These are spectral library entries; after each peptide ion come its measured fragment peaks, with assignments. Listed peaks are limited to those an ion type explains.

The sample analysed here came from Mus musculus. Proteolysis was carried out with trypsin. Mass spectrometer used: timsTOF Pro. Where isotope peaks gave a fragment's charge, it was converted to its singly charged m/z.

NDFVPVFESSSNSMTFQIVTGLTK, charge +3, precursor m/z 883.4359
230.075 / 8 b2
344.195 / 6 internal-FVP
349.148 / 8 a3
360.115 / 6 b3-NH3
377.143 / 99 b3
418.263 / 18 y4
448.216 / 10 a4
473.238 / 14 internal-PVFE
476.212 / 48 b4
519.311 / 37 y5
560.269 / 15 internal-PVFES
573.263 / 9 b5
618.380 / 54 y6
647.301 / 6 internal-PVFESS
672.332 / 12 b6
731.464 / 49 y7
819.401 / 11 b7
842.498 / 12 y8-NH3
859.522 / 46 y8
948.447 / 12 b8
1006.591 / 46 y9
1107.641 / 48 y10
1238.679 / 12 y11
1325.713 / 8 y12
1958.942 / 7 y18-H2O
1976.961 / 12 y18
2155.066 / 51 y20-H2O
2173.086 / 100 y20
2272.155 / 14 y21
Conf.: 99%

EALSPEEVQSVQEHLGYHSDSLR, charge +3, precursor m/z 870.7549
383.191 / 4 b4-H2O
401.200 / 5 b4
498.249 / 2 b5
592.790 / 2 y10 2+
721.342 / 2 y12 2+
756.338 / 2 b7
829.912 / 2 b15-H2O 2+
855.420 / 3 b8
878.419 / 3 y15 2+
1047.538 / 2 y9
1140.541 / 2 y20-NH3 2+
1149.043 / 20 y20 2+
1205.583 / 2 y21 2+
1627.781 / 2 y14
1854.909 / 6 y16
1983.960 / 3 y17
2193.036 / 4 y19-NH3
2210.052 / 100 y19
2297.091 / 20 y20
2410.188 / 2 y21
2610.253 / 21 precursor
Conf.: 99%